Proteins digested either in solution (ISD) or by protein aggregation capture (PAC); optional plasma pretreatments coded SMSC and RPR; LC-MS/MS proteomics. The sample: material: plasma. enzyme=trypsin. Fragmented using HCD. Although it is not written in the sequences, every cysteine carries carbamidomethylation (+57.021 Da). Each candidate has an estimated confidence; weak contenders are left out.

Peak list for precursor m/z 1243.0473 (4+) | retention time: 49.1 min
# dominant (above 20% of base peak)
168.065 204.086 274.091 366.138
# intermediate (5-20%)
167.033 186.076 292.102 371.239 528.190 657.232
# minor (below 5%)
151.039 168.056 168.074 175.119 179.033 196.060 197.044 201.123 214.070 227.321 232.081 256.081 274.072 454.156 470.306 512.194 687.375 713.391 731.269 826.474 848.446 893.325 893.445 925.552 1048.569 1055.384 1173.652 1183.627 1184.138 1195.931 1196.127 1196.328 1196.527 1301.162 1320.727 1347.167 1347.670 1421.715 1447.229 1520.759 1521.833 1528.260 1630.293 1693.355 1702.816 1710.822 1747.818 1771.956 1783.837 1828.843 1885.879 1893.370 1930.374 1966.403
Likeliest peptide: VSN[Glycan:HexNAc4Hex6Fuc1NeuAc3]QTLSLFFTVLQDVPVR as its M+2 isotope
Conf.: 90%
Theoretical neutral mass: 4966.1522 Da | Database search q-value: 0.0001 | Measured neutral mass: 4968.160 Da (M+2 peak)
Annotated peaks: {"y1+": 175.119, "y3+": 371.239, "y4+": 470.306, "y6+": 713.391, "y7+": 826.474, "y10+": 1173.652, "y11+": 1320.727, "oxonium HexNAc-2H2O": 168.065, "oxonium HexNAc-H2O": 186.076, "oxonium HexNAc": 204.086, "oxonium NeuAc-H2O": 274.091, "oxonium NeuAc": 292.102, "oxonium HexHexNAc": 366.138, "oxonium HexHexNAcFuc": 512.194, "oxonium Hex2HexNAc": 528.190, "oxonium HexHexNAcNeuAc": 657.232, "Y1++": 1183.627, "Y4++": 1447.229, "Y5++": 1528.260, "int(LS)": 201.123, "Y1++ iso1": 1184.138}